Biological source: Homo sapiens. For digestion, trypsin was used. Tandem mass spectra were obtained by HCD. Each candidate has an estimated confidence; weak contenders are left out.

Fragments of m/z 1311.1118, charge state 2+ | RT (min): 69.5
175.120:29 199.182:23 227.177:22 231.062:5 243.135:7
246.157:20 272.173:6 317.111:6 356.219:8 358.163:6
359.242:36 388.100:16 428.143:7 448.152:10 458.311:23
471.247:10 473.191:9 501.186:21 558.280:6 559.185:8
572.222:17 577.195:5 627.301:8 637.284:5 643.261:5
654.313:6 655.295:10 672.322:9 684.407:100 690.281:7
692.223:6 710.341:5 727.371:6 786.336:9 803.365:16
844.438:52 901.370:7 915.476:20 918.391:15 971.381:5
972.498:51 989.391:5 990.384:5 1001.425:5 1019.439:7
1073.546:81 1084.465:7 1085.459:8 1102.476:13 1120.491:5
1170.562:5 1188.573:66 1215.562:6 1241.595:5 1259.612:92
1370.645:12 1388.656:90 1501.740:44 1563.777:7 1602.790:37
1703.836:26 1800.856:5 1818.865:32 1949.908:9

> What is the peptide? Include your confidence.
LLEDSNMDTTLEADTGAC[Carbamidomethyl]PEVLAR (very strong)

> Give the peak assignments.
{"y1": 175.12, "a2": 199.18, "b2": 227.18, "internal LE": 243.14, "y2": 246.16, "internal DSN": 317.11, "b3": 356.22, "internal LED": 358.16, "y3": 359.24, "internal DSNM": 448.15, "y4": 458.31, "b4": 471.25, "b5": 558.28, "b6-H2O": 654.31, "b6-NH3": 655.30, "b6": 672.32, "y6": 684.41, "b7-NH3": 786.34, "b7": 803.37, "y7": 844.44, "b8-NH3": 901.37, "y8": 915.48, "b8": 918.39, "y9": 972.50, "b9-H2O": 1001.43, "b9": 1019.44, "y10": 1073.55, "b10-H2O": 1102.48, "b10": 1120.49, "y11-H2O": 1170.56, "y11": 1188.57, "b11-H2O": 1215.56, "y12-H2O": 1241.60, "y12": 1259.61, "y13-H2O": 1370.65, "y13": 1388.66, "y14": 1501.74, "y15": 1602.79, "y16": 1703.84, "y17-H2O": 1800.86, "y17": 1818.87, "y18": 1949.91}

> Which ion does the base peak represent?
m/z 684.407 is y6: the last 6 residues (PEVLAR), charge 1+.

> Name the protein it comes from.
RasGAP-activating-like protein 1 (RASAL1, O95294), residues 744 to 767.

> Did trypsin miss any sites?
No site was missed.